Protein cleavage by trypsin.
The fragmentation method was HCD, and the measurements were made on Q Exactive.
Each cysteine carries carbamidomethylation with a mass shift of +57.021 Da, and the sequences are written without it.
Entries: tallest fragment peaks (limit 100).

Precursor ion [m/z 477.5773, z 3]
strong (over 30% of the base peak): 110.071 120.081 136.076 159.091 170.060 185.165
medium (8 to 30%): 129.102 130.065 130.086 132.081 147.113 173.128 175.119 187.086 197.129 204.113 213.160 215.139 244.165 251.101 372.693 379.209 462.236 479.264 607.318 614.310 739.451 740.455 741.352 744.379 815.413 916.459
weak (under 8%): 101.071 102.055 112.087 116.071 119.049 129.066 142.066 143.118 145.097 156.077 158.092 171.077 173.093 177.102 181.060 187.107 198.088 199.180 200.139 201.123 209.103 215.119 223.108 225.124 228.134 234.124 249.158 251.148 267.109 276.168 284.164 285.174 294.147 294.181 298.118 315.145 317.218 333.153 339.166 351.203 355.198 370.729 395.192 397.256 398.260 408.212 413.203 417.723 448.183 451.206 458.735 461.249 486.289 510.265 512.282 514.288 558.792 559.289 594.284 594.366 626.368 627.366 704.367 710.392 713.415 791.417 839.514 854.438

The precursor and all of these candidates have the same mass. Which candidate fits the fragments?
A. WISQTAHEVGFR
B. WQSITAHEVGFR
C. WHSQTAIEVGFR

Choice B, WQSITAHEVGFR.

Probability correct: 99%
Peaks accounted for:
  101.07 imm. Q
  102.06 imm. E
  110.07 imm. H
  112.09 imm. R-NH3
  120.08 imm. F
  158.09 y1-NH3
  159.09 imm. W
  175.12 y1
  298.12 b2-NH3
  315.15 b2
  372.69 y6++
  379.21 y3
  408.21 y7++
  458.74 y8++
  461.25 y4-NH3
  558.79 y10++
  559.29 y10++ isotope
  607.32 y5
  614.31 y11-NH3++
  744.38 y6
  815.41 y7
  916.46 y8